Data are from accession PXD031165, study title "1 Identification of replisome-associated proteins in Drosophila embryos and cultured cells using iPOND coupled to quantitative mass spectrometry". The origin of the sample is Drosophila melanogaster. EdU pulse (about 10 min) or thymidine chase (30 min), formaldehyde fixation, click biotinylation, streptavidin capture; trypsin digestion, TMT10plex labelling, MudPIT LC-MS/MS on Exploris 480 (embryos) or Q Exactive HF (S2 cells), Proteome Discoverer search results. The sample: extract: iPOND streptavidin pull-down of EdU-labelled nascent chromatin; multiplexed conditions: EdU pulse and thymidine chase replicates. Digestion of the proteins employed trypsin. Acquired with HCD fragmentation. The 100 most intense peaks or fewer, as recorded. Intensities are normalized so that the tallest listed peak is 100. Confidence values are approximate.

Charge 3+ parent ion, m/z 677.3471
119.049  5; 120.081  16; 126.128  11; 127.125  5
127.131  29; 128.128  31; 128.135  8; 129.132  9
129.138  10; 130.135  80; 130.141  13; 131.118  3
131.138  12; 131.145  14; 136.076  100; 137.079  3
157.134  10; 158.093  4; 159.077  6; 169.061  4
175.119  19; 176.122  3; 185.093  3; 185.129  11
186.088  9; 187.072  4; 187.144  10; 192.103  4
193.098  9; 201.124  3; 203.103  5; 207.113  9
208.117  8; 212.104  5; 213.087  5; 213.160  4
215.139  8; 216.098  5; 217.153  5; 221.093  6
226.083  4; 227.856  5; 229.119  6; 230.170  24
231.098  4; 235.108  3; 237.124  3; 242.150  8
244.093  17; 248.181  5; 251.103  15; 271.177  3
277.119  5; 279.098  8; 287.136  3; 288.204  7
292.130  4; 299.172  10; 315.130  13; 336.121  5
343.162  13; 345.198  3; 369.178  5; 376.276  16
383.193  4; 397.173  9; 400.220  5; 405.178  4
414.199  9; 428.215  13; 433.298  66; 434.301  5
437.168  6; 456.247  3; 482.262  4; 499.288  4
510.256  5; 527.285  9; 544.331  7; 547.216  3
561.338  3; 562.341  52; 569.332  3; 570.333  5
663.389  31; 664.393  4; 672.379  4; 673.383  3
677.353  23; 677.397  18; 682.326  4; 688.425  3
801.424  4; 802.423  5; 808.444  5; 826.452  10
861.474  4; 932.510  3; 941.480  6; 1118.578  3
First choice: IANEVLQTGYDYTEGK[TMT6plex] (confident)
Chemical formula: C87[13C]4H141N20[15N]O31 | Monoisotopic mass: 2029.0207 Da | Precursor error: -0.6 ppm | Matched intensity: 79% | Backbone bonds with an ion: 10 of 15 | Protein: ATP synthase subunit gamma, mitochondrial (ATPsyngamma, O01666) | Position in protein: 168-183 | Observed mass: 2029.019 Da | Order not fixed by the main ion series: I1-A2, L6-Y10
Peak identities:
- y1, 376.28
- y2, 433.30
- y2^2+, 217.15
- y3, 562.34
- y4, 663.39
- y5, 826.45
- y6, 941.48
- b2, 185.13
- b3, 299.17
- b4, 428.22
- b5, 527.29
- y3-18, 544.33
- y5-18, 808.44
- b5-17, 510.26
- a2, 157.13
- a3, 271.18
- a4, 400.22
- a5, 499.29
- precursor^3+, 677.35
- int AN-28, 158.09
- int TG, 159.08
- int EG-18, 169.06
- int AN, 186.09
- int EG, 187.07
- int GY-28, 193.10
- int EV-28, 201.12
- int TE-28, 203.10
- int TE-18, 213.09
- int VL, 213.16
- int NE-28, 216.10
- int GY, 221.09
- int NE-18, 226.08
- int EV, 229.12
- int TE, 231.10
- int LQ, 242.15
- int NE, 244.09
- int YD-28, 251.10
- int YD, 279.10
- int QTG, 287.14
- int ANE, 315.13
- int GYD, 336.12
- int NEV, 343.16
- int ANEV, 414.20
- int TGYD, 437.17
- int NEVL, 456.25
- Y immonium, 136.08
- intact tag, 230.17
- reporter, 126.13
- reporter, 127.13
- reporter, 127.13
- reporter, 128.13
- reporter, 128.14
- reporter, 129.13
- reporter, 129.14
- reporter, 130.14
- reporter, 130.14
- reporter, 131.14
- reporter, 131.15
- Y immonium isotope, 137.08
- y2 isotope, 434.30
- y4 isotope, 664.39